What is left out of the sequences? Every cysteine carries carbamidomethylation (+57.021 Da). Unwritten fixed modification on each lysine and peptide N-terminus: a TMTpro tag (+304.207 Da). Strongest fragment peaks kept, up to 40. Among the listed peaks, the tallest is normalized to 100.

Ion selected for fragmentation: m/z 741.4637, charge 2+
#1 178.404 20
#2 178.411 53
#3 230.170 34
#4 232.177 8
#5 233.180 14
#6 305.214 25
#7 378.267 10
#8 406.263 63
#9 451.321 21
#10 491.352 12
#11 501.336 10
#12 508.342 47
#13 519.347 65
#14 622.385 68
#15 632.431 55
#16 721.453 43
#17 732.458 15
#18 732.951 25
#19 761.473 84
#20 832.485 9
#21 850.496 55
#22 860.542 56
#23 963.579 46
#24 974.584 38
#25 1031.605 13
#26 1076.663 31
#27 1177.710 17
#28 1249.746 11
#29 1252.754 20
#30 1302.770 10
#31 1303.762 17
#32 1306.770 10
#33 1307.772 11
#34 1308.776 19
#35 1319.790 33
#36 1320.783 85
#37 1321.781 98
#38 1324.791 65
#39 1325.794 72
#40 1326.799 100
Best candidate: TIIEVNGK - very high
Mods: only the fixed ones
Elemental formula: C54[13C]14H118N12[15N]4O19
Monoisotopic mass: 1480.9110 Da
Bond coverage: 7 of 7
Termini: one end was not made by the enzyme
Residues whose order the peaks leave open: none
Fragment assignments:
- 761.47: b4
- 622.39: y3
- 519.35: b2
- 406.26: b1
- 860.54: b5
- 850.50: y5
- 632.43: b3
- 508.34: y2
- 963.58: y6
- 721.45: y4
- 974.58: b6
- 1076.66: y7
- 305.21: tag ion
- 732.95: parent-NH3++
- 451.32: y1
- 732.46: parent-H2O++
- 1031.61: b7
- 491.35: a2
- 501.34: b2-H2O
- 378.27: a1
- 832.49: y5-H2O

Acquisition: The sample derives from Homo sapiens. Conditions of this sample: strain: HCT116; material: cell lysate; extract: soluble fraction after 48-58 °C heat gradient; multiplexed treatments: water control, O-acetyl-ADP-ribose, ADP-ribose, nicotinamide, NAD, AMP (1 mM each). Enzyme used for proteolysis: trypsin. The measurements used Orbitrap Fusion Lumos as the mass spectrometer and HCD for fragmentation.